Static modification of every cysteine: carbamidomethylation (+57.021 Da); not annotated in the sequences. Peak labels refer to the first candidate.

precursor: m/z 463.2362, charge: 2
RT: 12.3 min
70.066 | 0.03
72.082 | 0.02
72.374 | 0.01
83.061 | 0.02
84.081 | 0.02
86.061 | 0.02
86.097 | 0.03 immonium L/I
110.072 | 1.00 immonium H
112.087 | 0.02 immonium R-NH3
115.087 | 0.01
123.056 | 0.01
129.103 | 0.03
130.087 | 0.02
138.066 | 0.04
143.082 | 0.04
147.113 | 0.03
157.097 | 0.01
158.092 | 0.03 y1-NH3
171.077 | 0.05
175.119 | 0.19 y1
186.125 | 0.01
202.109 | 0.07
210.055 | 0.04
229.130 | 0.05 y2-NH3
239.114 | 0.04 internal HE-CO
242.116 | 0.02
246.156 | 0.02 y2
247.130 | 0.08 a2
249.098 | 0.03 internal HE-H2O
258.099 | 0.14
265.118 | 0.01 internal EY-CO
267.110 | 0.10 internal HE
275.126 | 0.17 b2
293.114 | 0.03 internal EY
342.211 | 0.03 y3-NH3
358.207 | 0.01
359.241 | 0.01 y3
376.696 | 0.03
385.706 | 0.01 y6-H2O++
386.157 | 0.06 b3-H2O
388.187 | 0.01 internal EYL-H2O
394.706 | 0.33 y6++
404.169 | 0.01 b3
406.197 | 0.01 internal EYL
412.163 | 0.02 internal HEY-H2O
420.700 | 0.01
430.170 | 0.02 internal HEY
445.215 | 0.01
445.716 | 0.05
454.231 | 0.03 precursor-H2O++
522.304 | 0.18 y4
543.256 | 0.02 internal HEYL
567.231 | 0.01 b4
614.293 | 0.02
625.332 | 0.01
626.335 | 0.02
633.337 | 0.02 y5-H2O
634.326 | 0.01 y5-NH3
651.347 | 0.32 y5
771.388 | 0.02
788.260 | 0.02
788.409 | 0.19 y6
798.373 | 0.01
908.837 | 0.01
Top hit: HHEYLAR (0.99)
Modified residues: none
Precursor error: +1.3 ppm
Intensity explained: 78%
Organism: Caenorhabditis elegans

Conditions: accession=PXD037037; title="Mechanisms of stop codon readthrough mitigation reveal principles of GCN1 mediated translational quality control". Organisms in this study: Caenorhabditis elegans and Homo sapiens. The digesting enzyme was trypsin. How were the spectra acquired? On Q Exactive HF, using HCD.